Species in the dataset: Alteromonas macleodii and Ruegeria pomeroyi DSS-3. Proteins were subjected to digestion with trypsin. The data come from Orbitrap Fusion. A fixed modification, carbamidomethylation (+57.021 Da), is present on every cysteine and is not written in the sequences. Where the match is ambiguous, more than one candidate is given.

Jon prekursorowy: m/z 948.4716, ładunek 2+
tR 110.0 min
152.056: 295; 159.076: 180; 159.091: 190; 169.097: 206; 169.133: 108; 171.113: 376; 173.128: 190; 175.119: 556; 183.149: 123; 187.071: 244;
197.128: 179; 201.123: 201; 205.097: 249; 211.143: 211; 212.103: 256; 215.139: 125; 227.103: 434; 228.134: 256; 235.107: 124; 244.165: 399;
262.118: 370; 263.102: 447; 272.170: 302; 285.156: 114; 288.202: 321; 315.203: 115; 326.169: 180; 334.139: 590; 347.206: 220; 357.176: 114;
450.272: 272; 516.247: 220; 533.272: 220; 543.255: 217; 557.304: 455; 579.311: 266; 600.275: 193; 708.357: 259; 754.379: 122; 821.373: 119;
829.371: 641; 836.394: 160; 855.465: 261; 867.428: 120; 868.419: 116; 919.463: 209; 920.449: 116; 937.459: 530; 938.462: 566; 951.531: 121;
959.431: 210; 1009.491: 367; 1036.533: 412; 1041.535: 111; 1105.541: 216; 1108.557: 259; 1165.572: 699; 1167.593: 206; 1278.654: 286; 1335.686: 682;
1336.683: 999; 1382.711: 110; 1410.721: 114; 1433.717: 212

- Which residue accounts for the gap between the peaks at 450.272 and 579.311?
  The spacing comes out at 129.039. That corresponds to glutamate (E), residue mass 129.043.

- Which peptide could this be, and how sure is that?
    GEFGGLGIEVTQEEGFVK: confident, 99%

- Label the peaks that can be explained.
  159.076 (a2) | 187.071 (b2) | 228.134 (int. GGL) | 262.118 (int. FGG) | 285.156 (int. GGLG) | 334.139 (b3) | 450.272 (y4) | 543.255 (b6-H2O) | 579.311 (y5) | 600.275 (b7-H2O) | 708.357 (y6) | 919.463 (y8-H2O) | 937.459 (y8) | 938.462 (y8+i) | 1036.533 (y9) | 1165.572 (y10) | 1278.654 (y11) | 1335.686 (y12) | 1336.683 (y12+i)

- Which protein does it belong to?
  Carboxyl-terminal protease family protein (SPO3812, Q5LLV9, Ruegeria pomeroyi), residues 97 to 114.

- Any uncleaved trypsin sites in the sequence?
  No missed cleavages.

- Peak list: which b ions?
  b2 and b3.

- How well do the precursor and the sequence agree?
  Against the calculated m/z of 948.4729, the error is -1.4 ppm.